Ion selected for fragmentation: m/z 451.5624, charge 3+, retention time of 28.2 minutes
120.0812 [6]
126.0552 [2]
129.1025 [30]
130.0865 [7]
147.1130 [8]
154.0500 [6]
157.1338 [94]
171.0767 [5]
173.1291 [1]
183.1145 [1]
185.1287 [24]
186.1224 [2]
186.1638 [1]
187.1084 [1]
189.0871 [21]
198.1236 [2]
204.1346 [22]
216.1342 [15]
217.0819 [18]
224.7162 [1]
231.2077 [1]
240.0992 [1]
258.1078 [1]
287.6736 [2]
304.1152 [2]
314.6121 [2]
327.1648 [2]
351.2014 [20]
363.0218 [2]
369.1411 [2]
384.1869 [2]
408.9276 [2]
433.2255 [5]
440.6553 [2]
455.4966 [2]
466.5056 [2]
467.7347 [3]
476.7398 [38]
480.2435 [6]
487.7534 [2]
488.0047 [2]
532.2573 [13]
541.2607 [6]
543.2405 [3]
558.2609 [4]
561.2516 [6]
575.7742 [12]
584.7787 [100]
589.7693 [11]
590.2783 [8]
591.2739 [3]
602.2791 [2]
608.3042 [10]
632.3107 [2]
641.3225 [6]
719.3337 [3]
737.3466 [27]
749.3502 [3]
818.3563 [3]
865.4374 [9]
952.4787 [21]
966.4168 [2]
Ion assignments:
  120.0812 imm. F
  129.1025 y1-H2O
  130.0865 y1-NH3
  147.1130 y1
  157.1338 a2
  185.1287 b2
  186.1224 y2-H2O
  187.1084 y2-NH3
  189.0871 internal SE-CO
  198.1236 internal SK-H2O
  204.1346 y2
  216.1342 internal SK
  217.0819 internal SE
  240.0992 internal EQ-H2O
  258.1078 internal EQ
  304.1152 internal SES
  351.2014 y3
  433.2255 y7++
  467.7347 y8-H2O++
  476.7398 y8++
  480.2435 y4
  532.2573 y9-H2O++
  541.2607 y9++
  575.7742 y10-H2O++
  584.7787 y10++
  591.2739 y5-NH3
  608.3042 y5
  632.3107 y11-H2O++
  641.3225 y11++
  719.3337 y6-H2O
  737.3466 y6
  865.4374 y7
  952.4787 y8
Candidates, best first:
1) ALSESKEQEFGK, 0.99
Mods: none; Calculated monoisotopic mass: 1351.6620 Da; Explained intensity: 87%; Cleavages seen: 11 of 11; Protein match: Protein MEMO1 (MEMO1, Q9Y316); Position in protein: 160-171; Taxon: Homo sapiens; Precursor neutral mass: 1351.665 Da

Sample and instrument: The origin of the sample is Homo sapiens. Fragmentation by HCD.